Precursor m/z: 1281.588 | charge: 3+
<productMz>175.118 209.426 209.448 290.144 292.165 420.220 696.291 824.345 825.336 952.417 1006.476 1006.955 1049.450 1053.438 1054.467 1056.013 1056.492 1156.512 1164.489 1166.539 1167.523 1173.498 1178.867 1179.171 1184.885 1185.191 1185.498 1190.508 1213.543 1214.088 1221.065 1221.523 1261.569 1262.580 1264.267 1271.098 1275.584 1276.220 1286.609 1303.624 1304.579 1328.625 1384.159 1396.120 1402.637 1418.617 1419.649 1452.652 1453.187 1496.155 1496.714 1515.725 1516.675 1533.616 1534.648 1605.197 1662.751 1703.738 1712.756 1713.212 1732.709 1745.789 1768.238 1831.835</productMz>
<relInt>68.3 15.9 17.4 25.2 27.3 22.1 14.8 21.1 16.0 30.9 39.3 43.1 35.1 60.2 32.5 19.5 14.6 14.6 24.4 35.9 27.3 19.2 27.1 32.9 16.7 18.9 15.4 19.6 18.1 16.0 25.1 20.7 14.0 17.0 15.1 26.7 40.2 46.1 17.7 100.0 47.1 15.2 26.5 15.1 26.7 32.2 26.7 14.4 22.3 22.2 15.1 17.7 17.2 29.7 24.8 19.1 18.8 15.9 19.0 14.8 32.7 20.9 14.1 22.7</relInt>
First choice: YKQESSESHNIVITEHEVAQDDHLTQQYNEDR
Assignment confidence: 0.99
Close rivals: none in contention
Modifications: none
Chemical formula: C161H244N48O62
Backbone bonds with an ion: 20 of 31
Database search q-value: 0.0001
Protein match: Semenogelin-2 (SEMG2, Q02383)
Location: 546-577
Species: Homo sapiens
Neutral mass: 3841.742 Da
Residues whose order the peaks leave open: Y1-K2, E4-S8, I11-V12, T14-E15, H16-E17, A19-D21, Y28-N29
Labelled peaks: 1303.624 (y10), 175.118 (y1), 1053.438 (y8), 1275.584 (precursor-H2O+++), 1006.476 (b17++), 1166.539 (y9), 1049.450 (y17++), 1732.709 (y14), 1418.617 (y11), 952.417 (y7), 292.165 (b2), 1402.637 (b12), 1384.159 (y23++), 290.144 (y2), 1221.065 (y20++), 1164.489 (y19++), 1831.835 (y15), 420.220 (b3), 824.345 (y6), 1190.508 (b10), 1056.013 (b18++), 1173.498 (b10-NH3), 1712.756 (b29++), 1515.725 (b13), 1703.738 (y29-NH3++), 696.291 (y5), 1452.652 (y24++), 1261.569 (b22-H2O++)

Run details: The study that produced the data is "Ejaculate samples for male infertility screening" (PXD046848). The sample was prepared from Homo sapiens. Sample details: material: seminal plasma; clinical group: healthy normozoospermic fertile. Enzyme used for proteolysis: trypsin. These spectra were measured on Q Exactive HF.